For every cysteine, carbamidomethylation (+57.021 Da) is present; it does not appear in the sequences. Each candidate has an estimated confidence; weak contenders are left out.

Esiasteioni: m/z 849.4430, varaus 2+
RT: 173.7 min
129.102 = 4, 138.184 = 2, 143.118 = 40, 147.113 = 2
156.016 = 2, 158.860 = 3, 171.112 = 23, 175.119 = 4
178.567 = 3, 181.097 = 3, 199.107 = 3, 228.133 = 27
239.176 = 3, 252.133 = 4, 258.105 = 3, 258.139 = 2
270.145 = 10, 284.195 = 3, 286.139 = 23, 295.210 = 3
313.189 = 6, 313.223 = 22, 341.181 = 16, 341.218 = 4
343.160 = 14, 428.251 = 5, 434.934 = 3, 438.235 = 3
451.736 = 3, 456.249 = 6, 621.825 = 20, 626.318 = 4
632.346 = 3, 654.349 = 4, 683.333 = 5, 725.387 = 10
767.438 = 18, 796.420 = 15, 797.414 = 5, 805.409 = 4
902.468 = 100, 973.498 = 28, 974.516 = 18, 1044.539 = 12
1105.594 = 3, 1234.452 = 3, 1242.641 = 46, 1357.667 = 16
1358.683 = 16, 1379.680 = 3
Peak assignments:
a2: 143.118
b2: 171.112
y1: 175.119
int. PT-H2O: 181.097
int. PT: 199.107
b3: 228.133
int. PTA-H2O: 252.133
int. PTA: 270.145
int. LGI: 284.195
int. GID: 286.139
a4: 313.223
int. PTAA: 341.181
b4: 341.218
a5: 428.251
b5-H2O: 438.235
y9 2+: 451.736
b5: 456.249
y13 2+: 621.825
b7: 654.349
b8: 725.387
b9: 796.420
y8: 805.409
y9: 902.468
y10: 973.498
y11: 1044.539
y13: 1242.641
y14: 1357.667
Sequences that fit:
1. GLGIDPTAAPGSGSQITR [firm]
Modifications: none
Molecular formula: C71H120N22O26
Calculated monoisotopic mass: 1696.8744 Da
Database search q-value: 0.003
Peptide ends: one end was not made by the enzyme
Stretches of unproven order: G1-L2, P6-T7, G11-T17

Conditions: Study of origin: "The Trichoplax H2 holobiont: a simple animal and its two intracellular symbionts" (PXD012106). The sample was sourced from Trichoplax sp. H2. Experimental condition: material: whole animals. The protein sample was treated with trypsin for digestion. MS instrument: Q Exactive | fragmentation: HCD.